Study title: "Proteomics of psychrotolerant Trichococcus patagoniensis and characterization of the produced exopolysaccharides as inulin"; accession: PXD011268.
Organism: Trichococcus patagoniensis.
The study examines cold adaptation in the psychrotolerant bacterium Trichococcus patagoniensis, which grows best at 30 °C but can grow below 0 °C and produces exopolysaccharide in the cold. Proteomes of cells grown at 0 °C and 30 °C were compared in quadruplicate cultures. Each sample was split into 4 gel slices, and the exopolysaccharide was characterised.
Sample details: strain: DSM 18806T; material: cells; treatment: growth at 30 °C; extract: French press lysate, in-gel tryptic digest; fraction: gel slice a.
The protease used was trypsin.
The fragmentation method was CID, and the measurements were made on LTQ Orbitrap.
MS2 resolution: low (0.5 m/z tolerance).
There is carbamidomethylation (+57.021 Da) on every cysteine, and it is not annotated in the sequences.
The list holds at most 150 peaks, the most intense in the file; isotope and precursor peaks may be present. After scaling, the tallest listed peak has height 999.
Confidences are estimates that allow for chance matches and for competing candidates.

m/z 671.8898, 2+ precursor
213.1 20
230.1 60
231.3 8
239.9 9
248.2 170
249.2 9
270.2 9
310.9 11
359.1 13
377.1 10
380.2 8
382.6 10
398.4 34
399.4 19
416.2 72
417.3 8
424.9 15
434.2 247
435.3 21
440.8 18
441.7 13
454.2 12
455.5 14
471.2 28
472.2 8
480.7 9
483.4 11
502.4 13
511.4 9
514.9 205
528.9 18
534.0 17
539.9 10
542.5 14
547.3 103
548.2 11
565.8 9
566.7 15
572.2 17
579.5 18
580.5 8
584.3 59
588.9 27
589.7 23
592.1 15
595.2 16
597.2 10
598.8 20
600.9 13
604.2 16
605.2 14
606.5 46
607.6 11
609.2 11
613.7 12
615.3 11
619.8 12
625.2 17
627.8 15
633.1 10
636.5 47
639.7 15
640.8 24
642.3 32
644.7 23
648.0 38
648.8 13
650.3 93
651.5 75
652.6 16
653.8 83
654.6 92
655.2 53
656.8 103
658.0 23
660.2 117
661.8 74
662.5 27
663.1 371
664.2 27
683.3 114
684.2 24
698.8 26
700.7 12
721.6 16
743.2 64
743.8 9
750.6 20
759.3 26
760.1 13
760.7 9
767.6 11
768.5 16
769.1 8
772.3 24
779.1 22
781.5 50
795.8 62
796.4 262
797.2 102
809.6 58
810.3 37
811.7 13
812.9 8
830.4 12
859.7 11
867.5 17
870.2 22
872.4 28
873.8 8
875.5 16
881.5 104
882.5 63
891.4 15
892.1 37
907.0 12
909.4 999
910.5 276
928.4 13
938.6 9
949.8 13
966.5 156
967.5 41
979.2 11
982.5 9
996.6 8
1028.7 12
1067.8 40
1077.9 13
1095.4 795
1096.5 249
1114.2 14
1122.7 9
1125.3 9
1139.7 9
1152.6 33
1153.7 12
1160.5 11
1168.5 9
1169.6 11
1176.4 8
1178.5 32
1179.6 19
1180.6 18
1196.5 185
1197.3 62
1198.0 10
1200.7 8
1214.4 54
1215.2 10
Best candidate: AAGDRIVLIGETK
Estimated probability: 99%
Modifications: none; Chemical formula: C58H103N17O19; Monoisotopic mass: 1341.7616 Da; Bond coverage: 10 of 12; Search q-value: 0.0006; Source protein: Phosphoribosylformylglycinamidine synthase subunit PurL (purL, A0A2T5IIH5); Protein positions: 577-589; Protein's organism: Trichococcus patagoniensis; Observed mass: 1341.765 Da
Ions assigned: {"230.1": "y(2)-H2O", "248.2": "y(2)", "416.2": "y(4)-H2O", "417.3": "y(4)-H2O iso1", "434.2": "y(4)", "435.3": "y(4) iso1", "471.2": "b(5)", "472.2": "b(5) iso1", "514.9": "y(9)++", "547.3": "y(5)", "548.2": "y(5) iso1", "584.3": "b(6)", "636.5": "y(12)++", "642.3": "y(6)-H2O", "660.2": "y(6)", "663.1": "precursor-H2O++", "683.3": "b(7)", "684.2": "b(7) iso1", "759.3": "y(7)", "796.4": "b(8)", "797.2": "b(8) iso1", "872.4": "y(8)", "881.5": "a(9)", "909.4": "b(9)", "910.5": "b(9) iso1", "966.5": "b(10)", "967.5": "b(10) iso1", "1095.4": "b(11)", "1096.5": "b(11) iso1", "1178.5": "b(12)-H2O", "1179.6": "b(12)-H2O iso1", "1196.5": "b(12)", "1197.3": "b(12) iso1"}